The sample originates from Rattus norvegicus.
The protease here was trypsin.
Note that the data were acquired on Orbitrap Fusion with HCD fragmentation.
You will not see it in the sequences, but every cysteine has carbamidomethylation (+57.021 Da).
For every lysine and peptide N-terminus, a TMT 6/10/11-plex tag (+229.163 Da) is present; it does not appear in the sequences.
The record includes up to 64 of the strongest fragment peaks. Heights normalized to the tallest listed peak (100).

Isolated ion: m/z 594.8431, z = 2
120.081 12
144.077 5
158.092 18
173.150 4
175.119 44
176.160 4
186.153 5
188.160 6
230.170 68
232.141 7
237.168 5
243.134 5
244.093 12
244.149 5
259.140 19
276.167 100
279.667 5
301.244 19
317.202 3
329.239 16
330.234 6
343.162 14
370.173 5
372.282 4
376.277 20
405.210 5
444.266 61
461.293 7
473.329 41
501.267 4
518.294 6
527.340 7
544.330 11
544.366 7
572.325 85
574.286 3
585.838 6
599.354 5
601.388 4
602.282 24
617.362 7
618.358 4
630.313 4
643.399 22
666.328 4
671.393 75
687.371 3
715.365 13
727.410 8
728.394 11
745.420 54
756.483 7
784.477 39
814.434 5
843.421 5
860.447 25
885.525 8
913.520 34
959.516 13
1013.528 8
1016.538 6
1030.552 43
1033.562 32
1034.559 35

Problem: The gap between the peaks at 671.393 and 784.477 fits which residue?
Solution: The residue mass of leucine or isoleucine (L/I) is 113.084, which matches the gap of 113.084.

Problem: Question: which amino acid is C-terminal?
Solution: It is arginine (R).

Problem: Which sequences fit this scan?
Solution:
* VDQVLETR [high]

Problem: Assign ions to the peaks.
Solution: 276.167 [y2]; 572.325 [b3]; 671.393 [b4]; 230.170 [whole tag]; 444.266 [b2]; 745.420 [y6]; 175.119 [y1]; 784.477 [b5]; 913.520 [b6]; 860.447 [y7]; 643.399 [a4]; 259.140 [y2-17]; 301.244 [a1]; 158.092 [y1-17]; 329.239 [b1]; 343.162 [int(DQV)]; 244.093 [int(DQ)]; 544.330 [a3]; 728.394 [y6-17]; 885.525 [a6]; 727.410 [y6-18]; 756.483 [a5]; 617.362 [y5]; 518.294 [y4]; 585.838 [p-18^2+]; 405.210 [y3]; 243.134 [int(LE)]; 599.354 [y5-18]; 843.421 [y7-17]; 501.267 [y4-17]

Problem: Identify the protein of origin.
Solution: Integrin alpha-7 (Itga7, Q63258), residues 150 to 157.